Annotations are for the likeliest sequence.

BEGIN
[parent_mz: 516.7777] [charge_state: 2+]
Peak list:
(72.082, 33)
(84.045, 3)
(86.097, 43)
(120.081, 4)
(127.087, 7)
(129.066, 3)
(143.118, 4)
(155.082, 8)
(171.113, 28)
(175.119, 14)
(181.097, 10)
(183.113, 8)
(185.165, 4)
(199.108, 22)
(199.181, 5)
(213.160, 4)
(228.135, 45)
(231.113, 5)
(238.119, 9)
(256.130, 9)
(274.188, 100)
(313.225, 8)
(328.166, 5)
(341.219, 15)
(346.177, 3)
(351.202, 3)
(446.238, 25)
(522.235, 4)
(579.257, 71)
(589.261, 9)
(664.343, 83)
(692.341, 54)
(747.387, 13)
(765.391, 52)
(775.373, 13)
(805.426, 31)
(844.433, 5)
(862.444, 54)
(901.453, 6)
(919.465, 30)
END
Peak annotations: y1 +R at 175.119 | y4 +MSE at 522.235 | y5 +G at 579.257 | y6 +I at 692.341 | y7 +L at 805.426 | b2 +GA at 129.066 | b3 +V at 228.135 | b4 +L at 341.219 | a4 at 313.225 | immonium V at 72.082 | immonium E-18 at 84.045 | immonium L/I at 86.097
Peptide candidates:
1. GAVLIGMSER	fairly high, 95%
PTMs: none | Formula: C43H77N13O14S | Precursor mass error: -2.4 ppm | Matched intensity: 38% | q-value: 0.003 | Stretches of unproven order: G1-A2, M7-E9
Apparently also in the isolation window: LGPTFAGDVR (2+, m/z 516.78): b2 at 171.113 | y2 at 274.188 | y4 at 446.238 | y6 at 664.343 | y7 at 765.391 | y8 at 862.444 | y9 at 919.465

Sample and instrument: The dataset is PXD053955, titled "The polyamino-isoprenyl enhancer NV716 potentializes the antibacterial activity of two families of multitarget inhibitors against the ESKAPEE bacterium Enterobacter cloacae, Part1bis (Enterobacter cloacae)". The sample was taken from Enterobacter cloacae. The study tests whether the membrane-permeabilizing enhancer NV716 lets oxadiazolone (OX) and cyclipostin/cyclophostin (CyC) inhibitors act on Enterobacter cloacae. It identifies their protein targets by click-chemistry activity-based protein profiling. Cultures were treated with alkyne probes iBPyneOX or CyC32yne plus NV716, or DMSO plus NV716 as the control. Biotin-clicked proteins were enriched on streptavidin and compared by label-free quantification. Sample conditions: strain: ATCC 23355; material: cell lysate; extract: streptavidin enrichment of click-labelled proteins. The sample was digested using trypsin. Tandem mass spectra were obtained on Q Exactive Plus. The peak lists were processed by MaxQuant, which moves fragments of known charge to their 1+ m/z.